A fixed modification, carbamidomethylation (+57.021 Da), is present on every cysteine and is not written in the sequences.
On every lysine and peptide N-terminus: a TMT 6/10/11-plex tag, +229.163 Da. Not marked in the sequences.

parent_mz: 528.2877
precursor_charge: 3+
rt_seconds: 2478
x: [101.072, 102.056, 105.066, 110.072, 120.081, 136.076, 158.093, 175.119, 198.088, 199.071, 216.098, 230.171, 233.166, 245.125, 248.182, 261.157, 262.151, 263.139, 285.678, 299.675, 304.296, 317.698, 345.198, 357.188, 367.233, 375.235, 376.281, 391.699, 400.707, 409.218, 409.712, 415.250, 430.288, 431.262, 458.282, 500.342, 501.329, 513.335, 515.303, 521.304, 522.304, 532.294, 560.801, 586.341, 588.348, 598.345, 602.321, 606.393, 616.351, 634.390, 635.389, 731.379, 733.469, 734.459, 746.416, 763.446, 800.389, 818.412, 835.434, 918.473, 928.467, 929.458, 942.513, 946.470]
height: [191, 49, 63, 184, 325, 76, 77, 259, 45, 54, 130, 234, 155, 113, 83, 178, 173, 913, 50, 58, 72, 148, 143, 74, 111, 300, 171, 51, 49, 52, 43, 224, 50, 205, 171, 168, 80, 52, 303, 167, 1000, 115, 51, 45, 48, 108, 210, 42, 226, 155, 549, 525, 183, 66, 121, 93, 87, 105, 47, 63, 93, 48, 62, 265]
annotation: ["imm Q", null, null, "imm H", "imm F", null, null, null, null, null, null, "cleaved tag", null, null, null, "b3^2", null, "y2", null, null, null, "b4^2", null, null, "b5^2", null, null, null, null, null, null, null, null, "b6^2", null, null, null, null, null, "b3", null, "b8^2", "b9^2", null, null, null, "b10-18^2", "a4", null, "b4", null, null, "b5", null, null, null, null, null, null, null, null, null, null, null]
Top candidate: GPHLVQSDGTVPF
Confidence: secure
Mods: only the fixed ones
Precursor mass error: +3.7 ppm
Intensity explained: 33%
Backbone bonds with an ion: 7 of 12
From protein: Protein ERGIC-53 (Lman1, Q62902)
Protein positions: 62-74
Protein's organism: Rattus norvegicus
Specificity: one end was not made by the enzyme
Order not shown by the fragments: G1-H3, S7-D8, T10-V11, P12-F13

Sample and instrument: Taxonomy: Rattus norvegicus. Sample details: material: adenohypophysis; multiplexed conditions: negative control and GnRH (gonadorelin) treated. Enzymatic digestion was performed using trypsin. The mass spectrometer used was Q Exactive HF, with HCD as the fragmentation method.